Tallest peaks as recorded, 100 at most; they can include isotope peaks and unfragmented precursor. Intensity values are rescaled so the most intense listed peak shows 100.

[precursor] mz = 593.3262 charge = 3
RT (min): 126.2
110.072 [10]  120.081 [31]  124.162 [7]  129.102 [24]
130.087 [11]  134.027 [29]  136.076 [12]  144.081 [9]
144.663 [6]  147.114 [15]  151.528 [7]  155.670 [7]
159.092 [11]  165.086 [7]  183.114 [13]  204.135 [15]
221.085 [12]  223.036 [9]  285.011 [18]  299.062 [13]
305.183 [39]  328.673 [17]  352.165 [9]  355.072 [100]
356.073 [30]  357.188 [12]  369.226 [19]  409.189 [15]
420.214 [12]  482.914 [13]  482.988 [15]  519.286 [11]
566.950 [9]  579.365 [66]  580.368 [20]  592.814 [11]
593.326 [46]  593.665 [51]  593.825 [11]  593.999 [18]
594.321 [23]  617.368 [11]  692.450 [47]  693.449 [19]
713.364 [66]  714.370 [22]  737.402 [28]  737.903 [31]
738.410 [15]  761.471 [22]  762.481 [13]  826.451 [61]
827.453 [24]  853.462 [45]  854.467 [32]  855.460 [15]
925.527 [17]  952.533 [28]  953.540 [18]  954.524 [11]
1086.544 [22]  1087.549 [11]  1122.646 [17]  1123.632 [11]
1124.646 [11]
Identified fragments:
  147.114 y1 +K
  204.135 y2 +G
  305.183 y3 +T
  420.214 y4 +D
  519.286 y5 +V
  328.673 y6++ +H
  713.364 y7 +G
  357.188 y7++
  826.451 y8 +L
  925.527 y9 +V
  1086.544 y10 +C(+58.01)
  369.226 b3 +(+27.99)-LRA
  579.365 b5 +PI
  692.450 b6 +I
  853.462 b7 +C(+58.01)
  952.533 b8 +V
  1122.646 b10 +LG
  737.402 b13++ +HVD
  129.102 y1-H2O
  130.087 y1-NH3
  593.326 precursor+++
  352.165 int. HVD
  409.189 int. GHVD
  110.072 imm. H
  580.368 b5 M+1
  593.665 precursor+++ M+1
  593.999 precursor+++ M+2
  693.449 b6 M+1
  714.370 y7 M+1
  737.903 b13++ M+1
  738.410 b13++ M+2
  827.453 y8 M+1
  854.467 b7 M+1
  953.540 b8 M+1
  1087.549 y10 M+1
Peptide candidates:
#1 (+27.99)-LRAPIIC(+58.01)VLGHVDTGK (85%)
Modifications: formylation on the N-terminus and carboxymethylation on C7 | Precursor error: +0.6 ppm | Bond coverage: 12 of 15 | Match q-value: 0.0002 | Protein match: Eukaryotic translation initiation factor 5B (EIF5B, O60841) | Residues: 629-644 | Protein's organism: Homo sapiens | Neutral mass: 1776.957 Da

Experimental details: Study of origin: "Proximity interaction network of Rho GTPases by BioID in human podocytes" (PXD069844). Biological source: Homo sapiens. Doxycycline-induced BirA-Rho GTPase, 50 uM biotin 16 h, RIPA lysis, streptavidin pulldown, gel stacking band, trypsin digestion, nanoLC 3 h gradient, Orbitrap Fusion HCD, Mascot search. The sample: material: immortalized podocytes, streptavidin pulldown; treatment: BioID bait Cdc42; genotype: wild type. The digesting enzyme was trypsin. Mass spectrometer used: Orbitrap Fusion.